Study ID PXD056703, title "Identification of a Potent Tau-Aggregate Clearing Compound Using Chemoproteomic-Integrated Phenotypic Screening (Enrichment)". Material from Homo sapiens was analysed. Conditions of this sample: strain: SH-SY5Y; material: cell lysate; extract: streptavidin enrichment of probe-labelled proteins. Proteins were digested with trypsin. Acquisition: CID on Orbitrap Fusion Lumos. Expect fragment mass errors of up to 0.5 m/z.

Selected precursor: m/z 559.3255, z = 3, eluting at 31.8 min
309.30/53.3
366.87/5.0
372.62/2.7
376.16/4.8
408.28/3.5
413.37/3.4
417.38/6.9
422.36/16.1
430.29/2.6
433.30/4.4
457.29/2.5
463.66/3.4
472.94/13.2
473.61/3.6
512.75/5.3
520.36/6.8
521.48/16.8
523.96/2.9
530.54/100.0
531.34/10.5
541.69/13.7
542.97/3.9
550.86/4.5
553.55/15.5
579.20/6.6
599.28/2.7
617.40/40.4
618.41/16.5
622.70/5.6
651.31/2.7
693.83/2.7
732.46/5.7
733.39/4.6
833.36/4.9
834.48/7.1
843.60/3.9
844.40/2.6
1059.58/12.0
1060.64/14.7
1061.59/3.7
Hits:
1. [TMT6plex]-KVTGEVTDPSGK[TMT6plex]	60%
2. K[TMT6plex]VTGEVTDPSGK[TMT6plex]	35%
These differ only in where the modification sits.
Protein match: Oxysterol-binding protein 1 (OSBP, P22059)
Annotation for the leading candidate: y1 = 376.16, y2 = 433.30, y3 = 520.36, y4 = 617.40, y4²⁺ = 309.30, y5 = 732.46, y5²⁺ = 366.87, y6 = 833.36, y6²⁺ = 417.38, b2 = 457.29, b6 = 843.60, b6²⁺ = 422.36, b7²⁺ = 472.94, b8 = 1059.58, b8²⁺ = 530.54, y4-H2O = 599.28, b8-H2O²⁺ = 521.48, p-H2O³⁺ = 553.55, y4 isotope = 618.41